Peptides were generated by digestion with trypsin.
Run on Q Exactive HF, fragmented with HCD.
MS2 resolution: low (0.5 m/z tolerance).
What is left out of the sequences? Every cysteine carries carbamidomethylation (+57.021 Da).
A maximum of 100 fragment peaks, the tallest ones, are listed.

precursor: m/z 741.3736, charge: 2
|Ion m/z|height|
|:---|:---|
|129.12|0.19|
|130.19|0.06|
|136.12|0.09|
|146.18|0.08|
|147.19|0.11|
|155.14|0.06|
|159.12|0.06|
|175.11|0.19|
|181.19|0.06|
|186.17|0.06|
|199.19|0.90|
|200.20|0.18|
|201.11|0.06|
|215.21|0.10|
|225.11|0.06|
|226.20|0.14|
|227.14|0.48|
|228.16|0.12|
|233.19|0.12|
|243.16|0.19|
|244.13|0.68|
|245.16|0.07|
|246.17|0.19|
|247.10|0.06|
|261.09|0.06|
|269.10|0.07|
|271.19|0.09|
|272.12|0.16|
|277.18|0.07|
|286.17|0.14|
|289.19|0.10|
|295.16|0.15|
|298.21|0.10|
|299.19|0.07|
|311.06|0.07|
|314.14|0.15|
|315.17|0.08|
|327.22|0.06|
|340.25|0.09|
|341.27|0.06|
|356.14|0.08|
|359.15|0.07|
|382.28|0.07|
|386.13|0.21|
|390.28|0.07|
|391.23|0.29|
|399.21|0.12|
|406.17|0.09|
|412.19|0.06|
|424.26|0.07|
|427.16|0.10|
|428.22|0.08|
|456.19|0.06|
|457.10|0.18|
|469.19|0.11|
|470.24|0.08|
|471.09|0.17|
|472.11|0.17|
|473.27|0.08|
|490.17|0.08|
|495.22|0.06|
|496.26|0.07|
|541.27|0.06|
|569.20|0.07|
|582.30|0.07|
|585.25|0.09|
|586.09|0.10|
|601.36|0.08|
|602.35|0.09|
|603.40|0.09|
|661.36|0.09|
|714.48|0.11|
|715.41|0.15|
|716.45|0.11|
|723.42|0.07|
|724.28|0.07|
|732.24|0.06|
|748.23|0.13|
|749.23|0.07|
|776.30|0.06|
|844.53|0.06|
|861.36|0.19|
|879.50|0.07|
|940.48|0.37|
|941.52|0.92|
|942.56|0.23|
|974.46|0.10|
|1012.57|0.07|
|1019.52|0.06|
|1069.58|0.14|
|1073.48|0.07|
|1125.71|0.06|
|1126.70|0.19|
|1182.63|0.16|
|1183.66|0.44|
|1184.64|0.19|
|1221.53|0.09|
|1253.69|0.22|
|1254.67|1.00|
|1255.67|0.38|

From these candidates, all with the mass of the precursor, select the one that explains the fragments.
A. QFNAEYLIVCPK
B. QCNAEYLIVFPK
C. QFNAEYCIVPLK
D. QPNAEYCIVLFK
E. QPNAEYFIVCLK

B, namely QCNAEYLIVFPK. Matched b and y ion counts: 4 for A, 9 for B, 6 for C, 6 for D and 6 for E.

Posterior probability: 99%
Fragment matches:
y1-H2O 129.12
imm Y 136.12
y1 147.19
y2-H2O 226.20
y2-NH3 227.14
y2 244.13
a2 261.09
b2-H2O 271.19
b2-NH3 272.12
b2 289.19
b3-NH3 386.13
y3 391.23
b4-H2O 456.19
b4-NH3 457.10
y4 490.17
b5-H2O 585.25
b5-NH3 586.09
b6-H2O 748.23
b7-H2O 861.36
b8-H2O 974.46
b9-H2O 1073.48
b10-NH3 1221.53